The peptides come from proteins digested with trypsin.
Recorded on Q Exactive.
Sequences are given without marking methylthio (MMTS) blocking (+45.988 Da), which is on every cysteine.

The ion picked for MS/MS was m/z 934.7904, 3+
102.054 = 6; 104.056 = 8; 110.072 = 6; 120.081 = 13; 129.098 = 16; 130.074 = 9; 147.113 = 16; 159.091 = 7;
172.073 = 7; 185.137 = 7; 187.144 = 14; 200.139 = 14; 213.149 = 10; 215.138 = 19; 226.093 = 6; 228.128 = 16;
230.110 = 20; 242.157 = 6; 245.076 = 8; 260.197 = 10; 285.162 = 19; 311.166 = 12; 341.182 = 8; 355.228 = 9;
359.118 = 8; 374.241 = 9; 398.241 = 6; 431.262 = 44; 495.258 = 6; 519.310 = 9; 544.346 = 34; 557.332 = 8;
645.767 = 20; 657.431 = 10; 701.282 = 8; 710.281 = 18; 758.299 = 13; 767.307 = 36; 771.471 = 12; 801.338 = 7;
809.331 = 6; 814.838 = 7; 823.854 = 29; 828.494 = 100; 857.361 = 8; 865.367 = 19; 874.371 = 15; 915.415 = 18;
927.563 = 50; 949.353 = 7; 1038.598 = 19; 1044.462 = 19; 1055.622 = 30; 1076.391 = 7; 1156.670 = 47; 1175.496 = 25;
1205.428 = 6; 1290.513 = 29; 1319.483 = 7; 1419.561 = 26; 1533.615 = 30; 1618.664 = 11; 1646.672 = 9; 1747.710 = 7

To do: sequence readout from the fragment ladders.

The neutral mass calculated from the precursor m/z 934.7904 and charge 3+ is 2801.349 Da.

The y ladder begins at 19.018 (water plus a proton) and is read from the C-terminus:
y1 147.113: +128.095 = K
y2 260.197: +113.084 = L/I
y3 374.241: +114.044 = N
y4 431.262: +57.021 = G
y5 544.346: +113.084 = L/I
y6 657.431: +113.085 = L/I
y7 771.471: +114.040 = N
y8 828.494: +57.023 = G
y9 927.563: +99.069 = V
y10 1055.622: +128.059 = Q
y11 1156.670: +101.048 = T
Intact peptide (MH+) less the final y ion: 1645.69 = residues left unassigned

b ladder as read from the N-terminus, with a proton (1.007) as the base:
b2 215.138: +214.131 = tentatively L/I + T, order unknown
b(n) 915.415: +700.277 = residues left unassigned
b(n) 1044.462: +129.047 = E
b(n) 1175.496: +131.034 = M
b(n) 1290.513: +115.017 = D
b(n) 1419.561: +129.048 = E
b(n) 1533.615: +114.054 = N

Between the cleavages of b 1533.615 and y 1156.670, by the precursor mass: 113.08 = L/I

That gives [gap 214.131][gap 700.277]EMDENLTQVGNLLGNLK; these steps do not settle the rest. Leu and Ile weigh the same, so both are written L.

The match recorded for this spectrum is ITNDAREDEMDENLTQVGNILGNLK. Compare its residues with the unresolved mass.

- IT: calculated 214.132, observed 214.131
- NDARED: calculated 700.278, observed 700.277
The peptide's calculated mass is 2801.350 Da.

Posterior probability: 99%
Fragment ions:
828.494,y8
927.563,y9
1156.670,y11
431.262,y4
767.307,b13^2+
544.346,y5
1533.615,b13
1055.622,y10
823.854,b14^2+
1290.513,b11
1419.561,b12
1175.496,b10
645.767,b11^2+
1044.462,b9
1038.598,y10-NH3
215.138,b2
865.367,b15-H2O^2+
710.281,b12^2+
915.415,b8
147.113,y1
874.371,b15^2+
187.144,a2
758.299,b13-H2O^2+
771.471,y7
260.197,y2
657.431,y6
374.241,y3
359.118,int. DEN
245.076,int. ED
701.282,b12-H2O^2+
172.073,int. GN
814.838,b14-H2O^2+
102.054,Imm-E
398.241,int. GNIL